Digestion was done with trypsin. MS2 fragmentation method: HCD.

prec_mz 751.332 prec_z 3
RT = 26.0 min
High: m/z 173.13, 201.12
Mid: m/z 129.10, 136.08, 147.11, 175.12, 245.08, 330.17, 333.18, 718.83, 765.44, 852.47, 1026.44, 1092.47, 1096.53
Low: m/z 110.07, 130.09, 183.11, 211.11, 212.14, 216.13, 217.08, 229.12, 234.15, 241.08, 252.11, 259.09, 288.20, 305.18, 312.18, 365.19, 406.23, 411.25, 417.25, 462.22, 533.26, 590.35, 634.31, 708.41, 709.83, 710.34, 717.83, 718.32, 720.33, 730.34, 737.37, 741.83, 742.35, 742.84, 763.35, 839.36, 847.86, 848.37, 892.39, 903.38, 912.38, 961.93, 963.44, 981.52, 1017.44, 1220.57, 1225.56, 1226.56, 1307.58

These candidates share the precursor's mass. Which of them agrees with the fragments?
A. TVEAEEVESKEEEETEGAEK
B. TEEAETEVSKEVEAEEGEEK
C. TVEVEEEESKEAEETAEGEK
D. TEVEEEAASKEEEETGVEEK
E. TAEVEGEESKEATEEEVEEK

Answer: C

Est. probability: 0.99
Fragment ions: y1-18 at 129.10; y1-17 at 130.09; y1 at 147.11; a2 at 173.13; b2-18 at 183.11; b2 at 201.12; VE-18 internal at 211.11; SK internal at 216.13; ES internal at 217.08; VE internal at 229.12; EE-18 internal at 241.08; EE internal at 259.09; b3 at 330.17; y3 at 333.18; y4 at 462.22; y5 at 533.26; y6 at 634.31; y13-18^2+ at 709.83; y13^2+ at 718.83; y7 at 763.35; y15-17^2+ at 839.36; y15^2+ at 847.86; y15^2+ isotope at 848.37; y8 at 892.39; y16-18^2+ at 903.38; y16^2+ at 912.38; y17^2+ at 961.93; y9 at 963.44; y18-18^2+ at 1017.44; y18^2+ at 1026.44; y10 at 1092.47; y11 at 1220.57; y12 at 1307.58
Looks chimeric with: KM[Oxidation]EEDFDALTASK [z=2] - y2 at 234.15; y3 at 305.18; y4 at 406.23; y6 at 590.35; y11 at 1225.56